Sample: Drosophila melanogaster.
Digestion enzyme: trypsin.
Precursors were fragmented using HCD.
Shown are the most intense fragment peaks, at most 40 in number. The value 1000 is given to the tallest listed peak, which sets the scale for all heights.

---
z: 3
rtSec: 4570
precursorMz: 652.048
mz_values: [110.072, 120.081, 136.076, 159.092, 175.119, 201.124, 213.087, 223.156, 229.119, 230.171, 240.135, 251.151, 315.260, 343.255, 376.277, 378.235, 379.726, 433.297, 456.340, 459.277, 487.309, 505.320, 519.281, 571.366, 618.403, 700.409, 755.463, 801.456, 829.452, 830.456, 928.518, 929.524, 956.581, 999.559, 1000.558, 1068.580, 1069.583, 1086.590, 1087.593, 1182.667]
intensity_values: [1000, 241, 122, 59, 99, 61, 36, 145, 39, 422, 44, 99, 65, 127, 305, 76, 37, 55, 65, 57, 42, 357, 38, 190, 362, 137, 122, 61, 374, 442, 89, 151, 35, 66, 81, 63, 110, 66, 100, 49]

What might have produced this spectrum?
[TMT6plex]-ILDEEVASLHLEK[TMT6plex], near certain, 99%

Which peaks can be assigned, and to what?
110.072: imm(H), 230.171: intact tag, 829.452: b5+, 618.403: y3+, 505.320: y2+, 376.277: y1+, 571.366: b3+, 223.156: int. LH-CO, 700.409: b4+, 343.255: b1+, 755.463: y4+, 251.151: int. LH, 928.518: b6+, 1000.558: b7+ M+1, 378.235: y4++, 1086.590: b8+, 999.559: b7+, 315.260: a1+, 456.340: b2+, 1068.580: b8-H2O+, 801.456: a5+, 201.124: int. SL, 487.309: y2-H2O+, 229.119: int. LD